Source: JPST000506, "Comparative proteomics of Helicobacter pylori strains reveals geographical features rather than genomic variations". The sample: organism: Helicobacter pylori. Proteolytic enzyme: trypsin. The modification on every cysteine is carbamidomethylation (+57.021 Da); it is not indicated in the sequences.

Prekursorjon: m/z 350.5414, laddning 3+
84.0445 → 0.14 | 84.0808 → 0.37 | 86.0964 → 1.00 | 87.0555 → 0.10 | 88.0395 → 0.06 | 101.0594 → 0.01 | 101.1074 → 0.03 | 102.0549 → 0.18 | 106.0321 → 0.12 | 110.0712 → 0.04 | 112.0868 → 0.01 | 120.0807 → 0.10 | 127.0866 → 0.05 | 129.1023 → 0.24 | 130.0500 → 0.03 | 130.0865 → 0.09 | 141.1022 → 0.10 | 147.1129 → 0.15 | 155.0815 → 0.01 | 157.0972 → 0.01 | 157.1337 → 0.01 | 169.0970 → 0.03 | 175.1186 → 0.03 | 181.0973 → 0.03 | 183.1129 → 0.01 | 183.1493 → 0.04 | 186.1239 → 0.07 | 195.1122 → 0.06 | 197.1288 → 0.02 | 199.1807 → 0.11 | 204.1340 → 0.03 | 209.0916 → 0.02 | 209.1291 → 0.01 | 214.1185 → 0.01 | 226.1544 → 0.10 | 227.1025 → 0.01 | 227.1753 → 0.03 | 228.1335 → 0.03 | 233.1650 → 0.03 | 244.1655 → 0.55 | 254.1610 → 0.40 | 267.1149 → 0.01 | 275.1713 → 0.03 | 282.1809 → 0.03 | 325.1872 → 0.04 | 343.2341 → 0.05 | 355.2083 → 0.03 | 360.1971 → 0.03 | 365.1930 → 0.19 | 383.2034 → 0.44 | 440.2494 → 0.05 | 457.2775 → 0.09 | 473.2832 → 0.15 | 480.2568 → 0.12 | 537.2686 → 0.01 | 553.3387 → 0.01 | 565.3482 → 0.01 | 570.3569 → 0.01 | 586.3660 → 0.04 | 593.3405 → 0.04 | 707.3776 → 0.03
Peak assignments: y1 +K = 147.1129; y2 +P = 244.1655; y3 +V = 343.2341; y4 +N = 457.2775; y5 +L = 570.3569; b2 +RP = 254.1610; b3 +E = 383.2034; b4 +P = 480.2568; b5 +L = 593.3405; b6 +N = 707.3776; y1-H2O = 129.1023; y1-NH3 = 130.0865; y2-H2O = 226.1544; y4-NH3 = 440.2494; y5-NH3 = 553.3387; b3-H2O = 365.1930; a3 = 355.2083; a5 = 565.3482; internal NV-CO = 186.1239; internal VP = 197.1288; internal PE-H2O = 209.0916; internal NV = 214.1185; internal PE = 227.1025; internal LN = 228.1335; internal PLN = 325.1872; imm(E-H2O) = 84.0445; imm(K-NH3) = 84.0808; imm(L/I) = 86.0964; imm(N) = 87.0555; imm(K) = 101.1074; imm(E) = 102.0549; imm(R-NH3) = 112.0868
Suggested sequence: RPEPLNVPK
Estimated confidence: almost certain
Alternative assignments: none
Chemical formula: C47H80N14O13; Calculated mass: 1048.6029 Da; Explained intensity: 78%; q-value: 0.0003; Source protein: Proline--tRNA ligase (proS, P56124); Residues: 241-249; Organism: Helicobacter pylori; Measured neutral mass: 1048.602 Da; Order not fixed by the main ion series: R1-P2